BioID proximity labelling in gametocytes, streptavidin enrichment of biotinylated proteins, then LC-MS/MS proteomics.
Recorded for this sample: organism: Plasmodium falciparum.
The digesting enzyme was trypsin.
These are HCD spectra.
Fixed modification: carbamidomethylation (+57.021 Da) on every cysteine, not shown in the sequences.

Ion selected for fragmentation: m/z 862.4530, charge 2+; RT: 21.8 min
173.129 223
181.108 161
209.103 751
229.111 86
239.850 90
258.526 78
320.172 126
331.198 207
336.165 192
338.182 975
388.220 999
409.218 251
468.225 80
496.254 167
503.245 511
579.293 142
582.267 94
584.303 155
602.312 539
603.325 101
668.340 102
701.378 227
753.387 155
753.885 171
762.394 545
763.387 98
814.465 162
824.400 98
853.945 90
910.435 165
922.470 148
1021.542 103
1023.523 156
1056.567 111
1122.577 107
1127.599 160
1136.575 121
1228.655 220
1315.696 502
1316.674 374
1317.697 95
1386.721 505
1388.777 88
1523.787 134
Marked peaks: 331.198 is y3 +PSK, 388.220 is y4 +G, 503.245 is y5 +D, 602.312 is y6 +V, 701.378 is y7 +V, 814.465 is y8 +L, 1056.567 is y10 +NQ, 1127.599 is y11 +A, 1228.655 is y12 +T, 1315.696 is y13 +S, 1386.721 is y14 +A, 1523.787 is y15 +H, 762.394 is y15++, 338.182 is b3 +TVH, 409.218 is b4 +A, 496.254 is b5 +S, 668.340 is b7 +TA, 910.435 is b9 +NQ, 1023.523 is b10 +L, 1122.577 is b11 +V, 584.303 is y6-H2O, 753.387 is y15-H2O++, 753.885 is y15-NH3++, 320.172 is b3-H2O, 579.293 is b6-H2O, 173.129 is a2, 853.945 is precursor-NH3++, 181.108 is int(HA-CO), 209.103 is int(HA)
Potential peptides:
1. TVHASTANQLVVDGPSK, probability 0.99
Mass error: +0.8 ppm; Bonds covered: 12 of 16; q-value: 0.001; Neutral mass: 1722.891 Da; Termini: one end was not made by the enzyme; Residues whose order the peaks leave open: T1-V2, N8-Q9, P15-K17